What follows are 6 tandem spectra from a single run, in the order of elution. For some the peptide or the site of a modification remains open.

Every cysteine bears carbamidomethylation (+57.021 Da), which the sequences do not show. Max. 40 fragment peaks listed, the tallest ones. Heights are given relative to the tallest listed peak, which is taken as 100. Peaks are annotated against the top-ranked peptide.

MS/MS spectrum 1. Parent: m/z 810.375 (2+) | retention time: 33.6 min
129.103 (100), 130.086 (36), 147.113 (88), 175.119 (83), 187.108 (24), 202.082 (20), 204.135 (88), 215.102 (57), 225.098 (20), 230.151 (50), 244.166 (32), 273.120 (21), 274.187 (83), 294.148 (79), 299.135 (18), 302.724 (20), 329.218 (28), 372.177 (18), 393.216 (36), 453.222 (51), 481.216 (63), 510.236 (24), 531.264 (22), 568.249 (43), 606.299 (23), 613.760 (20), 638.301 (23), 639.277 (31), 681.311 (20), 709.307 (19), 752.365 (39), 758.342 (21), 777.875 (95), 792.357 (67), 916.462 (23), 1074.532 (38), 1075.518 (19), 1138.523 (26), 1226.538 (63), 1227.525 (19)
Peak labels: 147.113: y1 +K, 294.148: y2 +M(ox), 393.216: y3 +V, 1138.523: y10, 638.301: y11²⁺ +H, 202.082: b3 +SGG, 273.120: b4 +A, 481.216: b6 +AH, 568.249: b7 +S, 639.277: b8 +A, 752.365: b9 +L, 1226.538: b13, 613.760: b13²⁺, 129.103: y1-H2O, 130.086: y1-NH3, 230.151: y2-CH4SO, 329.218: y3-CH4SO, 916.462: y8-CH4SO, 1074.532: y10-CH4SO, 606.299: y11-CH4SO²⁺, 453.222: a6, 777.875: precursor-CH4SO²⁺
Peptide: SGGAAHSALTEEDVM(ox)K isolated at M+1 99%
Formula: C65H107N19O27S; Calculated mass: 1617.7305 Da; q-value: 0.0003; Species: Caenorhabditis elegans

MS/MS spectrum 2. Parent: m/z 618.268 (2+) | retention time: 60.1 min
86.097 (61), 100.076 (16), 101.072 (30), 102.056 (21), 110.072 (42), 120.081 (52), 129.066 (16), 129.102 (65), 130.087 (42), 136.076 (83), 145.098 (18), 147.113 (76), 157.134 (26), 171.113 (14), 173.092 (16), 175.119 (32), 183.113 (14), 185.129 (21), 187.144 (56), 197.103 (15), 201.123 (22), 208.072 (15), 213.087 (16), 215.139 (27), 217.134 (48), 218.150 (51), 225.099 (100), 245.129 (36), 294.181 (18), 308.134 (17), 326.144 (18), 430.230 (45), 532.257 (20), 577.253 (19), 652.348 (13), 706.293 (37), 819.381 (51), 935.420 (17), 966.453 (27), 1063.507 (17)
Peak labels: 147.113: y1 +K, 294.181: y2 +F, 129.102: y1-H2O, 130.087: y1-NH3, 225.099: b2-H2O, 101.072: a1, 102.056: immonium E, 120.081: immonium F, 136.076: immonium Y
Peptide: QNYEM(ox)MQFK isolated at M+1 20%; alternatively QNYEMM(ox)QFK isolated at M+1 20%
The doubt is over which residue is modified.

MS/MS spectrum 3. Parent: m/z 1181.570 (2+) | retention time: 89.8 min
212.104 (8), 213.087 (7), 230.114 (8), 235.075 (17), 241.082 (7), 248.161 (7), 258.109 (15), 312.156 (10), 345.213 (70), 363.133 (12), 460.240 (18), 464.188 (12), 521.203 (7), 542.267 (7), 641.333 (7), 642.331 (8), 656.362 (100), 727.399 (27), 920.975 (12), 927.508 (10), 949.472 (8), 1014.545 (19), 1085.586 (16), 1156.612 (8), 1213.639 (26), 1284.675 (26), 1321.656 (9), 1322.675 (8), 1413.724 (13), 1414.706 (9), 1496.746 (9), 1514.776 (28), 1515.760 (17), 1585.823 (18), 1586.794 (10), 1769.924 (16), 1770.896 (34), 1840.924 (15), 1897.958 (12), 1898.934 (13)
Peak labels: 248.161: y2 +TK, 345.213: y3 +P, 460.240: y4 +D, 656.362: y6 +PV, 727.399: y7 +A, 927.508: y9 +SL, 1014.545: y10 +S, 1085.586: y11 +A, 1156.612: y12 +A, 1213.639: y13 +G, 1284.675: y14 +A, 1413.724: y15 +E, 1514.776: y16 +T, 1585.823: y17 +A, 1840.924: y20 +PGT, 920.975: y20²⁺, 1897.958: y21 +G, 949.472: y21²⁺, 235.075: b2 +SM(ox), 363.133: b3 +Q, 464.188: b4 +T, 521.203: b5 +G, 1496.746: y16-H2O, 212.104: int. GPG, 213.087: int. DP, 230.114: int. QT, 258.109: int. EAG, 312.156: int. PVD
Peptide: SM(ox)QTGPGTATEAGAASSLAPVDPTK isolated at M+1 99%
Formula: C97H161N27O39S; Calculated mass: 2360.1166 Da; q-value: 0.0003; Species: Caenorhabditis elegans

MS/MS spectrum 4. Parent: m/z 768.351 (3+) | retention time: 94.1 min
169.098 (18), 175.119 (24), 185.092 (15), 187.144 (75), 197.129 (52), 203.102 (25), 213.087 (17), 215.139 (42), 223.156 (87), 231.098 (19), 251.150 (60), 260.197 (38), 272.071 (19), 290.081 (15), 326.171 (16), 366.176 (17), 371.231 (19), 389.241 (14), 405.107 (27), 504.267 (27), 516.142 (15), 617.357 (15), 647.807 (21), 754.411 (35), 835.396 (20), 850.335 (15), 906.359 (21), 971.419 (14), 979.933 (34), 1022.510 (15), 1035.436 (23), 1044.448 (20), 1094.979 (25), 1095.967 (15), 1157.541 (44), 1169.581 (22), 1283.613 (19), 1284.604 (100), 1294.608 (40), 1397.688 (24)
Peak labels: 260.197: y2 +LK, 389.241: y3 +E, 504.267: y4 +D, 617.357: y5 +L, 754.411: y6 +H, 1157.541: y10, 1294.608: y11 +H, 647.807: y11²⁺, 835.396: y14²⁺ +DFL, 979.933: y16²⁺ +CE, 1044.448: y17²⁺ +E, 1094.979: y18²⁺ +T, 215.139: b2 +IT, 371.231: y3-H2O, 971.419: y16-NH3²⁺, 197.129: b2-H2O, 326.171: b3-H2O, 187.144: a2, 203.102: int. TE-CO, 213.087: int. TE-H2O, 223.156: int. LH-CO, 231.098: int. TE, 251.150: int. LH, 272.071: int. EC-H2O, 290.081: int. EC, 366.176: int. DHL, 405.107: int. CED
Peptide: ITECEDFLHSNSDHLDELK isolated at M+1 99%
Formula: C97H148N26O37S; Calculated mass: 2301.0219 Da; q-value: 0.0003; Species: Caenorhabditis elegans

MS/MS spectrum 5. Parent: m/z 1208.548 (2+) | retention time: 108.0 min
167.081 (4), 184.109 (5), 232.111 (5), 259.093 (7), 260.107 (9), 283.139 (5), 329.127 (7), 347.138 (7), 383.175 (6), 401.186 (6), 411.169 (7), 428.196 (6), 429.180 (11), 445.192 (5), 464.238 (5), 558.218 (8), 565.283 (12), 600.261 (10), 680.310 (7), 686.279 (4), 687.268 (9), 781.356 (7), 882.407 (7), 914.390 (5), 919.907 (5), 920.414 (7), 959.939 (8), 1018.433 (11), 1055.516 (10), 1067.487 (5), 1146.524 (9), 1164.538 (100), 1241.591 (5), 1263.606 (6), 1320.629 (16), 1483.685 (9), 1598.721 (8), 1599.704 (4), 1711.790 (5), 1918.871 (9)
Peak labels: 464.238: y4, 565.283: y5 +T, 680.310: y6 +D, 781.356: y7 +T, 882.407: y8 +T, 1067.487: y10 +GQ, 1164.538: y11 +P, 1263.606: y12 +V, 1320.629: y13 +G, 1483.685: y14 +Y, 1598.721: y15 +D, 1711.790: y16 +L, 260.107: b2 +QM, 347.138: b3 +S, 1146.524: y11-H2O, 329.127: b3-H2O, 428.196: b4-H2O, 429.180: b4-NH3, 558.218: b5-NH3, 686.279: b6-H2O, 687.268: b6-NH3, 914.390: b8-H2O, 232.111: a2, 259.093: int. EE, 283.139: int. PGQ, 445.192: int. SVEE, 600.261: int. PGQTTD
Peptide: QMSVEELDYGVPGQTTDTTTDK isolated at M+1 99%
Formula: C100H159N25O42S; Calculated mass: 2414.0795 Da; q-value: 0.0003; Species: Caenorhabditis elegans

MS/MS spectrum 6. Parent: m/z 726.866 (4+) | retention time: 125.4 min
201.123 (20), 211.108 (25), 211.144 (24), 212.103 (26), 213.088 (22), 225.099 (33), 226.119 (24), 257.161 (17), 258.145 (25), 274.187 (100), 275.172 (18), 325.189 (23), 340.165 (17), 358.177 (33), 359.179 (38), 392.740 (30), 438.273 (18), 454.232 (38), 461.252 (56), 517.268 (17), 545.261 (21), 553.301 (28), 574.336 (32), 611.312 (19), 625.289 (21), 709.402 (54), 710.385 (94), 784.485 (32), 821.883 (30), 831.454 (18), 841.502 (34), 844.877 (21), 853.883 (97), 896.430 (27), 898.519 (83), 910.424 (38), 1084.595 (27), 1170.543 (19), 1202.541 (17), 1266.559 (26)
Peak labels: 275.172: y2 +QK, 461.252: y3 +W, 574.336: y4 +L, 392.740: y6²⁺ +PL, 841.502: y7 +G, 898.519: y8 +G, 1084.595: y9 +W, 225.099: b2 +HS, 1266.559: b12, 853.883: b17²⁺, 910.424: b18²⁺ +I, 257.161: y2-H2O, 258.145: y2-NH3, 844.877: b17-H2O²⁺, 211.144: int. PL, 212.103: int. GGP, 226.119: int. PQ, 325.189: int. GGPL
Peptide: HSETGLQGM(ox)TAHPQSAGIWGGPLLWQK isolated at M+1 85%
Formula: C129H195N37O38S; Calculated mass: 2902.4184 Da; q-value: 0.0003; Species: Caenorhabditis elegans

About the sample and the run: The study's record names Caenorhabditis elegans and Homo sapiens. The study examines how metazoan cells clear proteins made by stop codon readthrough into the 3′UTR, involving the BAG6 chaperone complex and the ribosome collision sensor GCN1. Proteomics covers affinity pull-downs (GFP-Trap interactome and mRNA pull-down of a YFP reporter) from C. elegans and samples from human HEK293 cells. The proteins underwent trypsin digestion. Measured on Q Exactive HF (HCD).